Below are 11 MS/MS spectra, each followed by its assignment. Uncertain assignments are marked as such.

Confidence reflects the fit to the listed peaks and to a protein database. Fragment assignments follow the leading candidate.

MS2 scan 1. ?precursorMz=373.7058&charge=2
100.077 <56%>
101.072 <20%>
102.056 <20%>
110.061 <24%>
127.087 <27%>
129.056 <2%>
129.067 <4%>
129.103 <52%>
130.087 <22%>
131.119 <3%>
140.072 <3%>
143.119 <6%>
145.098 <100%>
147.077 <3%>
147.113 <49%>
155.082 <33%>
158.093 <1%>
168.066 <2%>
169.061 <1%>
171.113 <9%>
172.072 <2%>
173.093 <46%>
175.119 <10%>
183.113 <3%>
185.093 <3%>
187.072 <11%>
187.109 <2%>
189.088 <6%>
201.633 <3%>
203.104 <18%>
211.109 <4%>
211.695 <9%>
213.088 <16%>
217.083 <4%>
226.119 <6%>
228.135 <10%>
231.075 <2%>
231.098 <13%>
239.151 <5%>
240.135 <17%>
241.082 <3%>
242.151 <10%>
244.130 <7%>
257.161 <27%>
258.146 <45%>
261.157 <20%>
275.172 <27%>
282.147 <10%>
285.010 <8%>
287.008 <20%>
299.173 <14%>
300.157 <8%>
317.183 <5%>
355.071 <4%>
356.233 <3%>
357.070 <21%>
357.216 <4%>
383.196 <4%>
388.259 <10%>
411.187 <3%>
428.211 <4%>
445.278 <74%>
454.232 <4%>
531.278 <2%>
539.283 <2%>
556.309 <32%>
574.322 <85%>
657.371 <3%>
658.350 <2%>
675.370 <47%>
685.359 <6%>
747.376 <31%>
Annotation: y_1 (147.113), y_2 (275.172), y_3 (388.259), y_4 (445.278), y_5 (574.322), y_6 (675.370), b_2 (173.093), y_1-18 (129.103), y_1-17 (130.087), y_2-18 (257.161), y_2-17 (258.146), y_5-18 (556.309), b_2-18 (155.082), b_5-18 (454.232), a_2 (145.098), int. GL-28 (143.119), int. EG-18 (169.061), int. GL (171.113), int. EG (187.072), int. TE-28 (203.104), int. TE-18 (213.088), int. TE (231.098), int. LQ (242.151), int. EGL-18 (282.147), int. GLQ (299.173), int. EGL (300.157), Q immonium (101.072), E immonium (102.056)
Rank 1: ATEGLQK (prob. 98%)
Modifications: none
Theoretical neutral mass: 745.3970 Da
Explained intensity: 69%
Taxon: Bacillus subtilis
Measured neutral mass: 745.397 Da

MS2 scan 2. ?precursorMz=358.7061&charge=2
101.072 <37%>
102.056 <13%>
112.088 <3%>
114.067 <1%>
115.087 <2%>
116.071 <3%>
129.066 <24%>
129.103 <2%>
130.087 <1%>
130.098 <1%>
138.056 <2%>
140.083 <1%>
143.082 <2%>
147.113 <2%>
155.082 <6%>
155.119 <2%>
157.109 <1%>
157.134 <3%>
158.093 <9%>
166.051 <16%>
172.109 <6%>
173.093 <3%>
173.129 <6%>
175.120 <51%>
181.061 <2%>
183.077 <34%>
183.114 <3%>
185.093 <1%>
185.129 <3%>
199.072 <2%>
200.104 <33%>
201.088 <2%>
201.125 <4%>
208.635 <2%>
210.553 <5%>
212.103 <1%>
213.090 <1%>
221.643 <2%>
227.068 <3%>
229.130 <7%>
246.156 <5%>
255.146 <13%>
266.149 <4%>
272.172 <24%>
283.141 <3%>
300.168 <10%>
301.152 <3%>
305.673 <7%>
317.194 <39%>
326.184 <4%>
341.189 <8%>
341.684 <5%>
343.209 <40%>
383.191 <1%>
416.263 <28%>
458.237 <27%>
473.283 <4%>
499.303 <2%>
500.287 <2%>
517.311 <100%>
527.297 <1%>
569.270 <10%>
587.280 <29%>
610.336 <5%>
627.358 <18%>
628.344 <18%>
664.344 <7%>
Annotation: y_1 (175.120), y_2 (246.156), y_3 (317.194), y_4 (416.263), y_4(2+) (208.635), y_5 (517.311), b_2 (200.104), b_3 (301.152), y_1-18 (157.109), y_1-17 (158.093), y_2-17 (229.130), y_3-17 (300.168), y_5-18 (499.303), y_5-17 (500.287), y_6-18 (627.358), y_6-17 (628.344), b_2-17 (183.077), b_3-18 (283.141), b_4-17 (383.191), a_2 (172.109), int. AA-28 (115.087), int. AA (143.082), int. TV-28 (173.129), int. TV-18 (183.114), int. TV (201.125), Q immonium (101.072), R-17 immonium (112.088)
Rank 1: AQTVAAR (prob. 85%)
Modifications: none
Theoretical neutral mass: 715.3977 Da
Explained intensity: 60%
Taxon: Bacillus subtilis
Measured neutral mass: 715.398 Da

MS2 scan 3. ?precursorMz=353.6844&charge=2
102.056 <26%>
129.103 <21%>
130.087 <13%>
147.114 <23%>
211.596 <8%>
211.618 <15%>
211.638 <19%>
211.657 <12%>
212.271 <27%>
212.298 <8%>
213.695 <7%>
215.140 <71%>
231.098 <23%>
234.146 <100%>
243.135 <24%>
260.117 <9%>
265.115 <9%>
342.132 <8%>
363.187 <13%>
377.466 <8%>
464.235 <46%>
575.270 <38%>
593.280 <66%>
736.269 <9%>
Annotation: none
Rank 1: unidentified
Measured neutral mass: 705.354 Da

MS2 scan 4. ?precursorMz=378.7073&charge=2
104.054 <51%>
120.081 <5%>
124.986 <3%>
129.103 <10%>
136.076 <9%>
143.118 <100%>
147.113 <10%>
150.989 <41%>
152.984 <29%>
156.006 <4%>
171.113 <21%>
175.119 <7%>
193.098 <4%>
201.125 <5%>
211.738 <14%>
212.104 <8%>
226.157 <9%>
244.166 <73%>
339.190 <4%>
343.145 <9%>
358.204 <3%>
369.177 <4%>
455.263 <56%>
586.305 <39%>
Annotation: y_1 (147.113), y_2 (244.166), y_3 (358.204), y_4 (455.263), y_5 (586.305), b_2 (171.113), y_1-18 (129.103), y_2-18 (226.157), a_2 (143.118), int. PN (212.104), int. MPN (343.145), M immonium (104.054)
Rank 1: GLMPNPK (prob. 90%)
Modifications: none
Theoretical neutral mass: 755.4000 Da
Explained intensity: 75%
Taxon: Bacillus subtilis
Measured neutral mass: 755.400 Da

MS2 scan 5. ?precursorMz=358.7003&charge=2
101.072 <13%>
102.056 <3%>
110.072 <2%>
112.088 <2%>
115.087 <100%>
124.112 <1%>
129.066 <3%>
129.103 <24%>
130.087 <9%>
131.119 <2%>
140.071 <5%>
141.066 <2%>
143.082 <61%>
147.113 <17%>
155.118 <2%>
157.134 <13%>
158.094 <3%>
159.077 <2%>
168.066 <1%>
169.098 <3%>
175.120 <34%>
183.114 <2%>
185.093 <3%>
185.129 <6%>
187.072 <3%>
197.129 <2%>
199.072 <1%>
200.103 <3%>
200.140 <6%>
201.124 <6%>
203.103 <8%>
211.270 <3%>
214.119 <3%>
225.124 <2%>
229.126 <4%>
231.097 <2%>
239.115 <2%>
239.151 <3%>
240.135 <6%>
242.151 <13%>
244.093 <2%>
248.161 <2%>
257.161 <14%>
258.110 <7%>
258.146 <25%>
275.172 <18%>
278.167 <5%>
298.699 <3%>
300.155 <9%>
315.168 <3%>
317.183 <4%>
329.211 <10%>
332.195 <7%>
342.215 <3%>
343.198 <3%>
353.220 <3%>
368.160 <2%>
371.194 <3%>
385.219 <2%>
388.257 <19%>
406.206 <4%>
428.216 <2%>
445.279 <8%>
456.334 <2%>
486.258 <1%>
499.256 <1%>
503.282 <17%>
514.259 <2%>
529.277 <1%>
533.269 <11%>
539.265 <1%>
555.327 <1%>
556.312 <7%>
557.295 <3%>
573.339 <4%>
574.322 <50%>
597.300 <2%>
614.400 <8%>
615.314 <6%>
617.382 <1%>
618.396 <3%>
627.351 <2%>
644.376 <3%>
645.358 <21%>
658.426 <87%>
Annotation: y_1 (147.113), y_2 (275.172), y_3 (388.257), y_4 (503.282), y_5 (574.322), y_6 (645.358), b_2 (143.082), b_3 (214.119), y_1-18 (129.103), y_1-17 (130.087), y_2-18 (257.161), y_2-17 (258.146), y_4-17 (486.258), y_5-18 (556.312), y_5-17 (557.295), y_6-18 (627.351), a_2 (115.087), int. AD-28 (159.077), int. AD (187.072), int. IQ (242.151), int. AAD (258.110), int. ADI (300.155), int. AADI (371.194), int. ADIQ (428.216), Q immonium (101.072)
Rank 1: AAADIQK (prob. 95%)
Modifications: none
Theoretical neutral mass: 715.3865 Da
Explained intensity: 58%
Taxon: Bacillus subtilis
Measured neutral mass: 715.386 Da

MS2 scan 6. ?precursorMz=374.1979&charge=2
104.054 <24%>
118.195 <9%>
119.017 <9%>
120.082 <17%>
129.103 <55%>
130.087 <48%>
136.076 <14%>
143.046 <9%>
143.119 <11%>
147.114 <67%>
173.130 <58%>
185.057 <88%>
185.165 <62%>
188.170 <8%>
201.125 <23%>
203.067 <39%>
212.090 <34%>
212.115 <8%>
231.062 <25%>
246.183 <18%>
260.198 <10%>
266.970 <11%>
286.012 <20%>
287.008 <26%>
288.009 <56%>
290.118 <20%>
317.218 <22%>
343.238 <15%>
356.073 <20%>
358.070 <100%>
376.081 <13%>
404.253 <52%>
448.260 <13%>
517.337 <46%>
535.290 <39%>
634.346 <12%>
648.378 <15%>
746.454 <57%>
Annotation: y_1 (147.114), y_2 (260.198), y_3 (317.218), y_4 (404.253), y_5 (517.337), b_2 (231.062), y_1-18 (129.103), y_1-17 (130.087), a_2 (203.067)
Rank 1: DDLSGIK (prob. 90%)
Modifications: none
Theoretical neutral mass: 746.3810 Da
Explained intensity: 31%
Taxon: Bacillus subtilis
Measured neutral mass: 746.381 Da

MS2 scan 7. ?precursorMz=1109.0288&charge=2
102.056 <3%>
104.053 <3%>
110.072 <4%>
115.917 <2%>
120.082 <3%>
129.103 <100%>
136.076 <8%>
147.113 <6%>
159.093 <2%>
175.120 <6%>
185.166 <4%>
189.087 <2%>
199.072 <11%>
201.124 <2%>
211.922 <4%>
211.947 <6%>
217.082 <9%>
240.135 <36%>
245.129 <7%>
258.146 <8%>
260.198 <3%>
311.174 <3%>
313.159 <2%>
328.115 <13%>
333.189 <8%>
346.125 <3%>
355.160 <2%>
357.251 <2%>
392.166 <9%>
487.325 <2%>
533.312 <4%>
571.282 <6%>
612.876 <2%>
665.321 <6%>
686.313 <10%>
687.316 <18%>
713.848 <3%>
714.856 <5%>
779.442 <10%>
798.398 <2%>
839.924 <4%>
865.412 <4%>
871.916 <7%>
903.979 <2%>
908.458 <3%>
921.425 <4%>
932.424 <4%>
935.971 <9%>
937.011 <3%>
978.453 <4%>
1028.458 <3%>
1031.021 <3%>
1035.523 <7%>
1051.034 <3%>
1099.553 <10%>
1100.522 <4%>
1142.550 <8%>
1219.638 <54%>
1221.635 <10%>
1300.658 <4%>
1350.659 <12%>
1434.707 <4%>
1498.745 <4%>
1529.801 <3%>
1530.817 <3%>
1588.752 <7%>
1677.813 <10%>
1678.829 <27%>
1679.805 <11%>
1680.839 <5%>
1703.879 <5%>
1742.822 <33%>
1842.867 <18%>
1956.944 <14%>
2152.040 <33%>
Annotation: none
Rank 1: unassigned
Measured neutral mass: 2216.043 Da

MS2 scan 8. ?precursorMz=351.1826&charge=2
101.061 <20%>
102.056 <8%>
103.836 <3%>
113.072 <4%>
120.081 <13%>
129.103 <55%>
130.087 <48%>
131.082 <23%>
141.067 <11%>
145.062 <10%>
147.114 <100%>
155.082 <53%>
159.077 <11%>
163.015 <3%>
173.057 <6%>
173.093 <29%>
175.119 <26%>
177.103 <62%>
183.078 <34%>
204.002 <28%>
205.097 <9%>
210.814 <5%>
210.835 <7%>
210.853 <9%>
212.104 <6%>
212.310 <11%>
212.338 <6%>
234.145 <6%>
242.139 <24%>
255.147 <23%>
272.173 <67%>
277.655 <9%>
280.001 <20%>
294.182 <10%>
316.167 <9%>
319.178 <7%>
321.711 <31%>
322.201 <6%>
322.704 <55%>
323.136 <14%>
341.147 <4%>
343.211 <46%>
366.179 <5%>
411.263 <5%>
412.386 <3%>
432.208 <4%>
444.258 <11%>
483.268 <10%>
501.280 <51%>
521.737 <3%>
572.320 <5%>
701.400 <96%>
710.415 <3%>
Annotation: y_1 (175.119), y_2 (272.173), y_3 (343.211), y_4 (444.258), y_5 (501.280), y_6 (572.320), y_2-17 (255.147), y_5-18 (483.268), y_5-18(2+) (242.139), y_6-18(2+) (277.655), b_2-18 (183.078), b_4-18 (341.147), a_1 (102.056), a_2 (173.093)
Rank 1: EAGTAPR (prob. 98%)
Modifications: none
Theoretical neutral mass: 700.3504 Da
Explained intensity: 31%
Taxon: Bacillus subtilis
Measured neutral mass: 700.351 Da

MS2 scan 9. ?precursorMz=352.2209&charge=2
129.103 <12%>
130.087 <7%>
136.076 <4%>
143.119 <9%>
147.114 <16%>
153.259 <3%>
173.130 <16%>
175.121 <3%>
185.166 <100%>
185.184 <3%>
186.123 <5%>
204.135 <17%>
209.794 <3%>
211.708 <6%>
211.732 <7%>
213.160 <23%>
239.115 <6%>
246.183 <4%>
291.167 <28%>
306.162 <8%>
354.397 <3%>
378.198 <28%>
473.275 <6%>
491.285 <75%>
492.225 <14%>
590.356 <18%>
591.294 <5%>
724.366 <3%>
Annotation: y_1 (147.114), y_2 (204.135), y_3 (291.167), y_4 (378.198), y_5 (491.285), y_6 (590.356), b_2 (213.160), y_1-18 (129.103), y_1-17 (130.087), y_2-18 (186.123), y_5-18 (473.275), a_2 (185.166)
Rank 1: LVLSSGK (prob. 90%); alternatively LVISSGK (prob. 5%)
The I/L forms fit the peaks equally well.
Modifications: none
Theoretical neutral mass: 702.4276 Da
Explained intensity: 78%
Measured neutral mass: 702.427 Da

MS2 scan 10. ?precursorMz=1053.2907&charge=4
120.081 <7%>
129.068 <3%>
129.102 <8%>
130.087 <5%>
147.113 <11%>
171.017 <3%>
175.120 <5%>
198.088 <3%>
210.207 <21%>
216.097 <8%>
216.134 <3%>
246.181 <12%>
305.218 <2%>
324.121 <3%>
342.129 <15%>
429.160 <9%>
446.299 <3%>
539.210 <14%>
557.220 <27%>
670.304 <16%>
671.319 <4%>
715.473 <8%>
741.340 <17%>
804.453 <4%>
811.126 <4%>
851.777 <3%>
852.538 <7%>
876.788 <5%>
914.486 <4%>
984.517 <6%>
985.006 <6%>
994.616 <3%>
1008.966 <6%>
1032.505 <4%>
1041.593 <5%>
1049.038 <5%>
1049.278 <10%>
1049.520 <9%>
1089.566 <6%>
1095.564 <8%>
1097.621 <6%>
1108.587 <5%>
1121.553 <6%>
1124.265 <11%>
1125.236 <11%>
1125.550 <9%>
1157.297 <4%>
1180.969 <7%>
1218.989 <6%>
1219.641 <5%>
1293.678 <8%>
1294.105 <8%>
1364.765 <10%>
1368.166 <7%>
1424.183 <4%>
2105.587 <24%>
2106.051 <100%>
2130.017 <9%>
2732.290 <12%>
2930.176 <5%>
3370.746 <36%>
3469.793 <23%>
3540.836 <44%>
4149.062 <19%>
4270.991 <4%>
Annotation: y_1 (147.113), y_2 (246.181), y_4 (446.299), y_7 (715.473), y_8 (852.538), y_10 (994.616), y_14 (1364.765), y_19(2+) (984.517), y_21(2+) (1097.621), y_32 (3370.746), y_32(3+) (1124.265), y_33 (3469.793), y_34 (3540.836), y_34(3+) (1180.969), b_3 (342.129), b_4 (429.160), b_5 (557.220), b_6 (670.304), b_7 (741.340), b_19(2+) (1008.966), b_20 (2130.017), y_1-18 (129.102), y_1-17 (130.087), y_16-17(2+) (804.453), b_3-18 (324.121), b_5-18 (539.210), p-17(4+) (1049.038), p(2+) (2105.587), int. SQ-18 (198.088), int. SQ (216.097), F immonium (120.081)
Rank 1: [-17.0265]-QTESQIAVSGTHLSDQDHVLIIDDFLANGQAAHGLVSIVK (prob. 90%)
Modifications: cyclisation to pyroglutamate on the N-terminus
Theoretical neutral mass: 4209.1342 Da
Explained intensity: 54%
Taxon: Bacillus subtilis
Measured neutral mass: 4209.134 Da

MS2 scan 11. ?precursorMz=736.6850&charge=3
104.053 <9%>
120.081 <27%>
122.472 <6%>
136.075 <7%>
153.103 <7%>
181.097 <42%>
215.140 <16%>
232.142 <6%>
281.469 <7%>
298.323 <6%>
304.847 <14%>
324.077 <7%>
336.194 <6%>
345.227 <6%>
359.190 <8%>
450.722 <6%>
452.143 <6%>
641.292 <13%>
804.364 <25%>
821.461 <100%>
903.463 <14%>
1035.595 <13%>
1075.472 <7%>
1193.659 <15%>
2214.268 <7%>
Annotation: none
Rank 1: none found
Measured neutral mass: 2207.033 Da

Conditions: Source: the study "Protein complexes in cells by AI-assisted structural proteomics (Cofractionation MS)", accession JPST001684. The sample material stems from Bacillus subtilis subsp. subtilis str. 168. B. subtilis 168 cells crosslinked in cell with DSSO or untreated, lysed, native size-exclusion co-fractionation, trypsin digestion, C18 cleanup; label-free LC-MS/MS on Q Exactive HF with Ultimate 3000, 90 min gradient; MaxQuant peak lists. The protease here was trypsin.